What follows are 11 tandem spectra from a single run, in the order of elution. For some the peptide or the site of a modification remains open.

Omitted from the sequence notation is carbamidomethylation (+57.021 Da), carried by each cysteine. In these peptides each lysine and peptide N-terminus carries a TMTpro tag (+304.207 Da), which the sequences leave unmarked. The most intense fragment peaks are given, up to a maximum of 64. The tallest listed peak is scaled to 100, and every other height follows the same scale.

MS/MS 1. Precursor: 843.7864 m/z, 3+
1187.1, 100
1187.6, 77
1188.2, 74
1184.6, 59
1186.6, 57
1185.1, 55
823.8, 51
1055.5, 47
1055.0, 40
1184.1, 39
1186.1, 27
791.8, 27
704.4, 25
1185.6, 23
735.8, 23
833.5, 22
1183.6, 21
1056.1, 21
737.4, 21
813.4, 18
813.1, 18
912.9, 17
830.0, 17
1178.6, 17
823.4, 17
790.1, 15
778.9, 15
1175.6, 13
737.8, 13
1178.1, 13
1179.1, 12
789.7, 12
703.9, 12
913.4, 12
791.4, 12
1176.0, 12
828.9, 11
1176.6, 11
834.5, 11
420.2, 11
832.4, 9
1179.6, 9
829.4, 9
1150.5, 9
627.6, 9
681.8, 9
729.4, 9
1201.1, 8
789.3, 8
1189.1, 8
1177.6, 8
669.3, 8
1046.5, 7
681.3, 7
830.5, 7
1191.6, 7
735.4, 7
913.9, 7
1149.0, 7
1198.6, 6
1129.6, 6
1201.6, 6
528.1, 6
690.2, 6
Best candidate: DVSQSSICRQTEEKPR via the M+1 peak [0.65]
Fragment assignments:
420.2: b1
669.3: b9²⁺
703.9: y15³⁺
704.4: y3
833.5: y4
834.5: y4+i
912.9: b13²⁺
1055.5: y15²⁺
1129.6: b14²⁺
1191.6: y7

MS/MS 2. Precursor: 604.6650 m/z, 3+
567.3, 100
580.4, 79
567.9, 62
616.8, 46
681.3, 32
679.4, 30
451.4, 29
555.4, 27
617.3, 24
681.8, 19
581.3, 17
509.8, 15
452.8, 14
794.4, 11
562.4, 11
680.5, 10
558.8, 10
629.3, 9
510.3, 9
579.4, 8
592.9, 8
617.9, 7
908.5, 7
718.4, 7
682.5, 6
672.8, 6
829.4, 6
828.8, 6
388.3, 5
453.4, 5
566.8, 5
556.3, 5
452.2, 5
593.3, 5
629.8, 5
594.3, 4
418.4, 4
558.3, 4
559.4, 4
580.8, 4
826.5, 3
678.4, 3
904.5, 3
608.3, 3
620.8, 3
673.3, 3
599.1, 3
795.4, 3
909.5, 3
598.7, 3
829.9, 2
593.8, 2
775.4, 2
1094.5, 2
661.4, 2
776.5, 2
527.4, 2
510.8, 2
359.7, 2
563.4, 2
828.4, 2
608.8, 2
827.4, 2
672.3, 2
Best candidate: LHYGENDVQ[+0.9840]K [0.99]
Modified residues: deamidation on Q9
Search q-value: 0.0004
Fragment assignments:
359.7: b3²⁺
418.4: b1
451.4: y1
452.2: y1+i
452.8: b5²⁺
509.8: b6²⁺
527.4: a2
555.4: b2
556.3: b2+i
562.4: y2-H2O
567.3: b7²⁺
580.4: y2
616.8: b8²⁺
629.3: y8²⁺
679.4: y3
680.5: y3+i
681.3: b9²⁺
718.4: b3
775.4: b4
794.4: y4
795.4: y4+i
904.5: b5
908.5: y5
909.5: y5+i
1094.5: y7

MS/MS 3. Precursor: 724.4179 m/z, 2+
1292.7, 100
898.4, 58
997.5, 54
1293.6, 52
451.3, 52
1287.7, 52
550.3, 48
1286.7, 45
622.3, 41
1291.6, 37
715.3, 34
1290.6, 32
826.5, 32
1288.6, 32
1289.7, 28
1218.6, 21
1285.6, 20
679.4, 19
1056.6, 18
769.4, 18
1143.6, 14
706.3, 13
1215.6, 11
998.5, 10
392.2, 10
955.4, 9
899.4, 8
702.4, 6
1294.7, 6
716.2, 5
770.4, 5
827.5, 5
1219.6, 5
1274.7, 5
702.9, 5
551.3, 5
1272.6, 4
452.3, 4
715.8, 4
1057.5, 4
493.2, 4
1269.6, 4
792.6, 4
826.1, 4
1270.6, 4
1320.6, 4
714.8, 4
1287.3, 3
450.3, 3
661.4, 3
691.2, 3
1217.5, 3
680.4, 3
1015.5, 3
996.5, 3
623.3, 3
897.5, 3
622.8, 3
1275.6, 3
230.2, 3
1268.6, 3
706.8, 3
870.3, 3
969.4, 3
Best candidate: STQ[+0.9840]FEVK [0.99]
Modified residues: deamidation on Q3
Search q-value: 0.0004
Fragment assignments:
392.2: b1
451.3: y1
452.3: y1+i
493.2: b2
550.3: y2
551.3: y2+i
622.3: b3
661.4: y3-H2O
679.4: y3
680.4: y3+i
715.3: p-H2O²⁺
769.4: b4
770.4: b4+i
826.5: y4
827.5: y4+i
898.4: b5
899.4: b5+i
955.4: y5
997.5: b6
998.5: b6+i
1056.6: y6
1057.5: y6+i

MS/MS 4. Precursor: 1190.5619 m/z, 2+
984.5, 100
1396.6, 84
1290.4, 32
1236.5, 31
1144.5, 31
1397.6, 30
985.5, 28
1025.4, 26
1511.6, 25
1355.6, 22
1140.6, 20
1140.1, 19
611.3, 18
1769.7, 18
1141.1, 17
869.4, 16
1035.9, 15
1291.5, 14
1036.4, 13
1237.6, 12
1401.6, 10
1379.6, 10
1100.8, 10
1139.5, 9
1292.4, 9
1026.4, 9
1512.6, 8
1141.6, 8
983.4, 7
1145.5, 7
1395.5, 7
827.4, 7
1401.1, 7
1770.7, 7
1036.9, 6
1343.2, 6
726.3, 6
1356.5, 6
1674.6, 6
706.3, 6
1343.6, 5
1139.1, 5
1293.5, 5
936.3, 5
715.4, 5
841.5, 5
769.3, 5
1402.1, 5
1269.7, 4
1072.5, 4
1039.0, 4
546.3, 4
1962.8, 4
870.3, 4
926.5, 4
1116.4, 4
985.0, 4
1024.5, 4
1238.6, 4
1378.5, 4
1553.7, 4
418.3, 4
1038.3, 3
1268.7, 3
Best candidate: LFMEVCRNCSAVLCCR via the M+1 peak [0.35]; else LFMEVCRN[+0.9840]CSAVLCCR [0.25]
Either deamidation, or the instrument picked a heavier isotope.
Fragment assignments, assuming the first:
418.3: b1
1025.4: y8
1026.4: y8+i
1139.5: y9

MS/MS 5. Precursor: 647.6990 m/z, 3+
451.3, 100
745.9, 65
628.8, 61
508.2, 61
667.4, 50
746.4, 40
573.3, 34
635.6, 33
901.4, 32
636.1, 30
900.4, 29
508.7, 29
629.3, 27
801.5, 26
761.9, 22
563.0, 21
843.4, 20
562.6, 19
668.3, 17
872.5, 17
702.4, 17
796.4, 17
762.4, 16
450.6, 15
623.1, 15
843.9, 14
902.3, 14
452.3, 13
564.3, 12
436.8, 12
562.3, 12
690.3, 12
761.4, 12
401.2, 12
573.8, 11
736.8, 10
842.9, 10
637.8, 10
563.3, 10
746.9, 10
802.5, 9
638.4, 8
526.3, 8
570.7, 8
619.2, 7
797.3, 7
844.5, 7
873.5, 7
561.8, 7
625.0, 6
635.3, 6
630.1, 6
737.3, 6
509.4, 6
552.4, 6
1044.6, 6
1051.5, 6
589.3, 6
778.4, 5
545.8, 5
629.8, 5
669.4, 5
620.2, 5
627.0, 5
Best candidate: NVALVAGDTEN[+0.9840]TK [0.99]
Modified residues: deamidation on N11
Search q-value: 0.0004
Fragment assignments:
436.8: b6²⁺
451.3: y1
452.3: y1+i
526.3: y7-H2O²⁺
552.4: y2
561.8: y8-H2O²⁺
564.3: b9-H2O²⁺
570.7: y8²⁺
573.3: b9²⁺
589.3: b3
628.8: b10-H2O²⁺
637.8: b10²⁺
667.4: y3
668.3: y3+i
702.4: b4
736.8: b12-H2O²⁺
745.9: b12²⁺
761.9: y12²⁺
778.4: y4-H2O
796.4: y4
797.3: y4+i
801.5: b5
802.5: b5+i
872.5: b6
873.5: b6+i
1044.6: b8
1051.5: y7-H2O

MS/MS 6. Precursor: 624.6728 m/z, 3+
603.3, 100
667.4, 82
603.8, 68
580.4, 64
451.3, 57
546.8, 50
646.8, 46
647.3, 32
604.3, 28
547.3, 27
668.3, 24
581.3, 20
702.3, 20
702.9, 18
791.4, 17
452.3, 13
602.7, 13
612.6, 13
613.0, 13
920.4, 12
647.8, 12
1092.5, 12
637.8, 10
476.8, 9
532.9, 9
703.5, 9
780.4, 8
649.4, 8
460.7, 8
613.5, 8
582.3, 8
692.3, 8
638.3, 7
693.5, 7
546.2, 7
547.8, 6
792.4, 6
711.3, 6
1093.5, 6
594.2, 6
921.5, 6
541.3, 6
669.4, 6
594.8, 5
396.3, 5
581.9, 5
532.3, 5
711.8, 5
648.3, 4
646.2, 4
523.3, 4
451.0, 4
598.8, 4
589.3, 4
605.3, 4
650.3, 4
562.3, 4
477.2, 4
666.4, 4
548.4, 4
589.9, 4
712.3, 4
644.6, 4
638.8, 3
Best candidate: MQQVEN[+0.9840]GLSEK [0.95]
Modified residues: deamidation on N6
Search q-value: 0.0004
Fragment assignments:
451.3: y1
452.3: y1+i
460.7: b5²⁺
476.8: y6²⁺
541.3: y7²⁺
546.8: b7²⁺
562.3: y2-H2O
580.4: y2
581.3: y2+i
603.3: b8²⁺
637.8: b9-H2O²⁺
646.8: b9²⁺
649.4: y3-H2O
667.4: y3
668.3: y3+i
692.3: b3
702.3: b10-H2O²⁺
711.3: b10²⁺
780.4: y4
791.4: b4
792.4: b4+i
920.4: b5
921.5: b5+i
1092.5: b7
1093.5: b7+i

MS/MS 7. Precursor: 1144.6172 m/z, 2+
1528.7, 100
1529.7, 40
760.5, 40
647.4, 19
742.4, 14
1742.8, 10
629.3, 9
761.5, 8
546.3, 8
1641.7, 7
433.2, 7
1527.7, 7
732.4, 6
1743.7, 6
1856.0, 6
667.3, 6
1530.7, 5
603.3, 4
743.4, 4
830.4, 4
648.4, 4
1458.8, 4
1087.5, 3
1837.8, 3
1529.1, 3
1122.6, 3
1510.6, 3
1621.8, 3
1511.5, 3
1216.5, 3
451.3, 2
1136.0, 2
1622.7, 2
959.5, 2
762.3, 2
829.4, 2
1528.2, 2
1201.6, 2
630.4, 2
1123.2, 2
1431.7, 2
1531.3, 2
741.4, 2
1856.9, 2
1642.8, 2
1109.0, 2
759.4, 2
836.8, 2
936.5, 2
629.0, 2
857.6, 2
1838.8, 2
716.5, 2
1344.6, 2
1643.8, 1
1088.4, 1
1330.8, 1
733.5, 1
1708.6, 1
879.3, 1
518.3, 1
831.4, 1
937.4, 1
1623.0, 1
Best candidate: QITIPSQEQEYSQ[+0.9840]K [0.98]
Modified residues: deamidation on Q13
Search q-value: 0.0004
Fragment assignments:
451.3: y1
518.3: a2
546.3: b2
629.3: b3-H2O
647.4: b3
648.4: b3+i
667.3: y3
732.4: a4
742.4: b4-H2O
760.5: b4
761.5: b4+i
829.4: a5
830.4: y4
831.4: y4+i
959.5: y5
1087.5: y6
1088.4: y6+i
1201.6: b8
1216.5: y7
1458.8: b10
1510.6: y10-H2O
1511.5: y10-H2O+i
1528.7: y10
1621.8: b11
1622.7: b11+i
1641.7: y11
1642.8: y11+i
1742.8: y12
1743.7: y12+i
1837.8: b13
1856.0: y13
1856.9: y13+i

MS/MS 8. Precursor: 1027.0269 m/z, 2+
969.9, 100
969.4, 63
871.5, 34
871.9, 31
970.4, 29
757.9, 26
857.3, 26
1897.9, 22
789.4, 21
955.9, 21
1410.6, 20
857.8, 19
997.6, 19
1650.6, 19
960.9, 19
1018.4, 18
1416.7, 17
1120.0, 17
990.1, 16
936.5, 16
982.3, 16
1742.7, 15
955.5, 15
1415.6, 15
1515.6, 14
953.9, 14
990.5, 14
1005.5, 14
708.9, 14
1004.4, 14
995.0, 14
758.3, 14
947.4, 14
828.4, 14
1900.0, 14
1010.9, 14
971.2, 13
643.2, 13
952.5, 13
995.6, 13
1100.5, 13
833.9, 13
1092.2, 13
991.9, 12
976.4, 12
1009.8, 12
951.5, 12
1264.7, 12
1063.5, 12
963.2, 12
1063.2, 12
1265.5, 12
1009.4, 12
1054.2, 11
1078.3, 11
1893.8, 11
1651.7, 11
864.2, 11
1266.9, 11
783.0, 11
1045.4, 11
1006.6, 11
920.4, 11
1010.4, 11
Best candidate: VSAQVFQECGPPHPVP [0.50]
Fragment assignments:
643.2: y6
789.4: b5
871.5: b13²⁺
936.5: b6
969.9: b15²⁺
1100.5: y10-NH3
1264.7: y11
1265.5: y11+i
1410.6: b10

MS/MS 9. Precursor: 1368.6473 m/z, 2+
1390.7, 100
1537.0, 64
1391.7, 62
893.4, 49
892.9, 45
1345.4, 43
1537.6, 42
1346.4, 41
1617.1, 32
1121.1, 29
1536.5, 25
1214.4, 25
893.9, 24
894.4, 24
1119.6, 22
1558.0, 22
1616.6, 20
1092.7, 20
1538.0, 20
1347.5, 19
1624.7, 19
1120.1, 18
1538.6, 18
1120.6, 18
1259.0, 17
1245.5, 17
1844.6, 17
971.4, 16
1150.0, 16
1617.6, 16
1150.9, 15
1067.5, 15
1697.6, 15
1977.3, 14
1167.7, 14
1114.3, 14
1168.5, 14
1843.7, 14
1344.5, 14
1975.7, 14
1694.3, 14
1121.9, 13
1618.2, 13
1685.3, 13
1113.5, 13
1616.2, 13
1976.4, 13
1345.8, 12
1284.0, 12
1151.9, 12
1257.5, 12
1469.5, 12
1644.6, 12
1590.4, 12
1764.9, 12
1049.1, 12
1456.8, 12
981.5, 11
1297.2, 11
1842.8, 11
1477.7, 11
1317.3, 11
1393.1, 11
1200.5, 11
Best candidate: DWYSDNEMPPEALSQGCK via the M+1 peak [0.25]
Fragment assignments:
971.4: b5
1067.5: y7 or b6-H2O
1214.4: b7
1345.4: b8
1390.7: y10
1391.7: y10+i
1764.9: y13

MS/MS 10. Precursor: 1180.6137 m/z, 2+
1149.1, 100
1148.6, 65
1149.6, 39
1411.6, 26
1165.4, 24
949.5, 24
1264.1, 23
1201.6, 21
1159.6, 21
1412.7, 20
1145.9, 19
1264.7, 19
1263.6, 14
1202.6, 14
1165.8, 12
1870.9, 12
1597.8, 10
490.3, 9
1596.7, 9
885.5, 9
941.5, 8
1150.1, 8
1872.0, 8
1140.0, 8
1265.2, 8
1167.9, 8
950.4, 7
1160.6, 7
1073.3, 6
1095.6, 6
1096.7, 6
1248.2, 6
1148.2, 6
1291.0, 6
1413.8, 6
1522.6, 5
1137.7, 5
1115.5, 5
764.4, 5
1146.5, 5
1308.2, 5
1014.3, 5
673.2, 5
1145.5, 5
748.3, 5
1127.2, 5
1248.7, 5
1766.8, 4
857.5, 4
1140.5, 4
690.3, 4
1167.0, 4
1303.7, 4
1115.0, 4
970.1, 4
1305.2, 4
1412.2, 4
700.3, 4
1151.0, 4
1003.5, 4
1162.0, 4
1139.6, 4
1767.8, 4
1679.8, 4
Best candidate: AM[+15.9949]AGLGQPLPQEELDAMIR [0.60]
Fragment assignments:
490.3: y4
700.3: y6-H2O
764.4: b5
949.5: b7
950.4: b7+i
1159.6: b9
1160.6: b9+i
1201.6: y10
1202.6: y10+i
1411.6: y12
1522.6: y13-NH3
1596.7: y14
1597.8: y14+i
1766.8: y16
1767.8: y16+i
1870.9: b15
1872.0: b15+i

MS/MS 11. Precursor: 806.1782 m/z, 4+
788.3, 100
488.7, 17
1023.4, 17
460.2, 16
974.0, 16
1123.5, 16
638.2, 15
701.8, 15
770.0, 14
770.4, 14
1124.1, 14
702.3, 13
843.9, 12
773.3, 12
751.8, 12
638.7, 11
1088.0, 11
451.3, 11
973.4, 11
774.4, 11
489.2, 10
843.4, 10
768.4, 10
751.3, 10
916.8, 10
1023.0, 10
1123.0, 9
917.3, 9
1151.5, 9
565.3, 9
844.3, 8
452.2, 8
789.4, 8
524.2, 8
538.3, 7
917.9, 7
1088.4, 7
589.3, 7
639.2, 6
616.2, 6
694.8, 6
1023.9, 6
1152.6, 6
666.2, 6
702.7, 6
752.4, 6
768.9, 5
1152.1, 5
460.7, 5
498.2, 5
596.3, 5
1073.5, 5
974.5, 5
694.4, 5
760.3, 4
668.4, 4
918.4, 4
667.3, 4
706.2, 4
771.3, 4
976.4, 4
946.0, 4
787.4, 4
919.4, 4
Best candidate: EAQDPEDEIAVLAFLVEAGPQENK via the M+1 peak [0.90]
Modified residues: only the fixed ones
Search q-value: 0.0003
Fragment assignments:
451.3: y1
488.7: y6²⁺
565.3: y2
694.4: y3
843.9: b13²⁺
916.8: b14²⁺
974.0: b15²⁺
976.4: y6
1023.4: b16²⁺
1088.0: b17²⁺
1123.0: b18²⁺
1124.1: y18²⁺
1151.5: b19²⁺

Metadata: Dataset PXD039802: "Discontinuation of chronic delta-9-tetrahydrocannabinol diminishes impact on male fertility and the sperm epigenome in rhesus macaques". This sample is of Macaca mulatta origin. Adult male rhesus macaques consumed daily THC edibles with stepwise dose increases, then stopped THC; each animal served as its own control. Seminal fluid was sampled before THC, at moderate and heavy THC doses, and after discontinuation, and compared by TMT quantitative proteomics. Proteolysis: trypsin. Spectra from Orbitrap Fusion. Fragments were measured at unit resolution, so match them within 0.5 m/z.